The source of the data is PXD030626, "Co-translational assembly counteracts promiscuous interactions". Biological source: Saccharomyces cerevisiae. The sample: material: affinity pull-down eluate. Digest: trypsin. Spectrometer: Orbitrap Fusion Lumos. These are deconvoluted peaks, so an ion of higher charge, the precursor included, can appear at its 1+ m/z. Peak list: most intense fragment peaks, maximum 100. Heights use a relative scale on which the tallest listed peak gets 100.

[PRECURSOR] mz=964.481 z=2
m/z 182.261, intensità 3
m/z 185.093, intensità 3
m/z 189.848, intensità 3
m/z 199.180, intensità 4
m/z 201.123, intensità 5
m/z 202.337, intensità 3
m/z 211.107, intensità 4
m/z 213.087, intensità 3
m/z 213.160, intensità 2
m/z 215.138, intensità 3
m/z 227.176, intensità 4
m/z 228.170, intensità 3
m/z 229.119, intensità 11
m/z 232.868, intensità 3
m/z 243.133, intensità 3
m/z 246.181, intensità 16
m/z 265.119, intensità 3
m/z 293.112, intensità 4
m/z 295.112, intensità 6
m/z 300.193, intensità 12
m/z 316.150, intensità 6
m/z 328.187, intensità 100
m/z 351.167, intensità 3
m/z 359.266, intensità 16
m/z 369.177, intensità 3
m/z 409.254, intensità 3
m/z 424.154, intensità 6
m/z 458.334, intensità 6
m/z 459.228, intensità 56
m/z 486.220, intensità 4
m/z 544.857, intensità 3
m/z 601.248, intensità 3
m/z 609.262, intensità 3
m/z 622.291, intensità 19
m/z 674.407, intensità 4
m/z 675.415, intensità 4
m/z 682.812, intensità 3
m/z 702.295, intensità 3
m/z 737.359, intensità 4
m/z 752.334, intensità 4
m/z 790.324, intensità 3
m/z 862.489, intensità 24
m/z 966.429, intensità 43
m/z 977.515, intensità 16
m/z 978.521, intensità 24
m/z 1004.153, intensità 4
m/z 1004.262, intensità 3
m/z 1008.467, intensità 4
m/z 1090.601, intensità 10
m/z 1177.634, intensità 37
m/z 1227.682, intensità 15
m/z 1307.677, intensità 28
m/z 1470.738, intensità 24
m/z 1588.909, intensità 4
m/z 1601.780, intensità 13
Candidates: {"(fo)-SLVMYESLDSTTDVIVK": 0.90}
Calculated monoisotopic mass: 1926.9496 Da | Organism: Saccharomyces cerevisiae | Neutral mass: 1926.947 Da | Stretches of unproven order: S1-L2, S10-T11, T12-D13, V16-K17
Fragment ions:
- 246.181: y2
- 359.266: y3
- 458.334: y4
- 674.407: y6
- 862.489: y8
- 977.515: y9
- 1090.601: y10
- 1177.634: y11
- 229.119: b2
- 328.187: b3
- 459.228: b4
- 622.291: b5
- 228.170: y2-H2O
- 211.107: b2-H2O
- 201.123: a2
- 300.193: a3
- 213.160: int. LV
- 265.119: int. YE-CO
- 293.112: int. YE
- 295.112: int. MY
- 316.150: int. SLD
- 424.154: int. MYE